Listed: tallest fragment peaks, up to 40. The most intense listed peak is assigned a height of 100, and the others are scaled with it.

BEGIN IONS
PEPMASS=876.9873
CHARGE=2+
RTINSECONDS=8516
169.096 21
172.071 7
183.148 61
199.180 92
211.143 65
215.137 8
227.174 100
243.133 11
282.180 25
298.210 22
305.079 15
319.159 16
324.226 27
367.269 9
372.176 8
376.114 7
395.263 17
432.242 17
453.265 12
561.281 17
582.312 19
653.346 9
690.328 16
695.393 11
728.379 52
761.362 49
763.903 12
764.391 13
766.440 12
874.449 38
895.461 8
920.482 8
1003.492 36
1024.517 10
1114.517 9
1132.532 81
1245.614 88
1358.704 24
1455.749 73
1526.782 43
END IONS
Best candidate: IIAPIIEEIAEELGDK, probability 99%
Molecular formula: C79H133N17O27
Theoretical neutral mass: 1751.9557 Da
Intensity explained: 92%
Cleavages seen: 12 of 15
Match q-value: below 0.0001
Taxon: Aquifex aeolicus
Order not shown by the fragments: G14-K16
Fragment ions:
* 169.096 = int AP
* 183.148 = int PI-CO
* 199.180 = a2
* 211.143 = int PI
* 215.137 = int IE-CO
* 227.174 = b2
* 243.133 = int IE
* 282.180 = int IAP
* 298.210 = b3
* 319.159 = y3
* 324.226 = int PII
* 367.269 = a4
* 372.176 = int IEE
* 395.263 = b4
* 432.242 = y4
* 453.265 = int PIIE
* 561.281 = y5
* 582.312 = int PIIEE
* 690.328 = y6
* 695.393 = int PIIEEI
* 728.379 = y13 2+
* 761.362 = y7
* 763.903 = y14 2+
* 874.449 = y8
* 1003.492 = y9
* 1114.517 = y10-H2O
* 1132.532 = y10
* 1245.614 = y11
* 1358.704 = y12
* 1455.749 = y13
* 1526.782 = y14

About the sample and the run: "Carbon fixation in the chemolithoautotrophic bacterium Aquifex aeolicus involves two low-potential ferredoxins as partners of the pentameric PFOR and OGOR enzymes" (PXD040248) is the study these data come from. The sample was sourced from Aquifex aeolicus. Shotgun proteomic profiling of the chemolithoautotrophic hyperthermophile Aquifex aeolicus grown on hydrogen, thiosulfate and CO2, to check which carbon fixation enzymes (reverse TCA cycle, putative Wood-Ljungdahl-like pathway) are produced. These two runs are duplicate total-protein extracts prepared with the S-Trap method; there is no experimental contrast. Conditions of this sample: strain: VF5; material: cells; medium: SME mineral medium with thiosulfate under H2/CO2; time: late exponential phase; extract: total protein extract (5% SDS), S-Trap digestion. Protein digestion was performed with trypsin. Data were collected with HCD fragmentation on Q Exactive.